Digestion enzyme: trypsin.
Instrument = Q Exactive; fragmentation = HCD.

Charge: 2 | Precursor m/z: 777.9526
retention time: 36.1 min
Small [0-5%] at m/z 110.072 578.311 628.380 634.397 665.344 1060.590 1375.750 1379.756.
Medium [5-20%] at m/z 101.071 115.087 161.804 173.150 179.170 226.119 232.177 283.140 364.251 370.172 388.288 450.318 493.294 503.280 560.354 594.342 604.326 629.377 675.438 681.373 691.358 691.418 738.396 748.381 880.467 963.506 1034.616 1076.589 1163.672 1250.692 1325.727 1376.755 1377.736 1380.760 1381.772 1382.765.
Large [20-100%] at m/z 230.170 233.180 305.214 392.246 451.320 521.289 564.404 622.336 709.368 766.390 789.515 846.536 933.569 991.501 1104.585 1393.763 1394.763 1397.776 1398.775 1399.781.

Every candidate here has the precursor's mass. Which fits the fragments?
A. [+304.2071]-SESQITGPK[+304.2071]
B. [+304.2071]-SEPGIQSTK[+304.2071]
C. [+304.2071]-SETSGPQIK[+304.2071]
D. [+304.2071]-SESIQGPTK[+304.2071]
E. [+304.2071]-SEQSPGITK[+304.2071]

[+304.2071]-SETSGPQIK[+304.2071], listed as C. Counting the matched b and y ions gives 6 for A, 6 for B, 13 for C, 6 for D and 6 for E.

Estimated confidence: 0.99
Interpreted peaks:
y1: 451.320
y2: 564.404
y4: 789.515
y5: 846.536
y6: 933.569
y7: 1034.616
b1: 392.246
b2: 521.289
b3: 622.336
b4: 709.368
b5: 766.390
b7: 991.501
b8: 1104.585
y3-NH3: 675.438
b2-H2O: 503.280
b3-H2O: 604.326
b4-H2O: 691.358
b5-H2O: 748.381
a1: 364.251
a2: 493.294
a3: 594.342
a4: 681.373
a5: 738.396
a7: 963.506
a8: 1076.589
internal PQ: 226.119
internal GPQ: 283.140
internal SGPQ: 370.172
imm. Q: 101.071
cleaved tag: 305.214